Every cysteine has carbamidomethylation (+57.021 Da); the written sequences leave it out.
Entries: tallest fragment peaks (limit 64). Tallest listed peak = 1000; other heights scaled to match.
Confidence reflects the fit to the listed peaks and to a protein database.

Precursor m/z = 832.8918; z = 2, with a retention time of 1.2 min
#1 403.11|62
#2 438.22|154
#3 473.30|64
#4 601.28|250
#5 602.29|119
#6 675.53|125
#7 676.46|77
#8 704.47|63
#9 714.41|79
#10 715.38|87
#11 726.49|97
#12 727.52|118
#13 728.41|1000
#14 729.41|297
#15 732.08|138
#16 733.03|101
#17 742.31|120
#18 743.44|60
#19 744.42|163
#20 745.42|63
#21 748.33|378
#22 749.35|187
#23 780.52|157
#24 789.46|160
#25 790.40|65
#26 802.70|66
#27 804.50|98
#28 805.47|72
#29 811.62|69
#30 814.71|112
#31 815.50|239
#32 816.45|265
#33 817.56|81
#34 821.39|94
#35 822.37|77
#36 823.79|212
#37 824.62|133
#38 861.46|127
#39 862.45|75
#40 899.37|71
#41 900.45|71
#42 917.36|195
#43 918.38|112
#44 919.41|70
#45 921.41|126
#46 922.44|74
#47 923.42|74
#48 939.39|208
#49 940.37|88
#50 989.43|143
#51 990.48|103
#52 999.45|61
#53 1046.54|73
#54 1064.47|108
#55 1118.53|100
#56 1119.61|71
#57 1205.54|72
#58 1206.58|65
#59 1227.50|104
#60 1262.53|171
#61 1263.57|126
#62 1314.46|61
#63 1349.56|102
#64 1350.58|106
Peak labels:
| m/z | ion |
|---|---|
| 438.22 | y4 |
| 601.28 | y5 +Y |
| 748.33 | y6 +F |
| 861.46 | y7 +I |
| 989.43 | y8 +Q |
| 1118.53 | y9 +E |
| 1205.54 | y10 +S |
| 1262.53 | y11 +G |
| 1349.56 | y12 +S |
| 675.53 | y12++ |
| 732.08 | y13++ +L |
| 403.11 | b4 |
| 917.36 | b9 |
| 1064.47 | b10 +F |
| 1227.50 | b11 +Y |
| 1314.46 | b12 +S |
| 899.37 | b9-H2O |
| 900.45 | b9-NH3 |
| 1046.54 | b10-H2O |
| 823.79 | parent-H2O++ |
| 602.29 | y5 isotope |
| 749.35 | y6 isotope |
| 862.45 | y7 isotope |
| 918.38 | b9 isotope |
| 990.48 | y8 isotope |
| 1119.61 | y9 isotope |
| 1206.58 | y10 isotope |
| 1263.57 | y11 isotope |
| 1350.58 | y12 isotope |
Top candidate: DSLSGSEQIFYSGFK, confident
Modifications: none
Molecular formula: C75H109N17O26
Monoisotopic mass: 1663.7730 Da
Precursor error: -2.4 ppm
Share of listed intensity explained: 44%
Bond coverage: 11 of 14
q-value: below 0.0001
Precursor neutral mass: 1663.769 Da
Order not fixed by the main ion series: D1-S2, G13-K15

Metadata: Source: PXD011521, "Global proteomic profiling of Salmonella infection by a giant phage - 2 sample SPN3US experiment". Cleaved with trypsin. Spectrometer: LTQ Orbitrap Velos. Expect fragment mass errors of up to 0.5 m/z.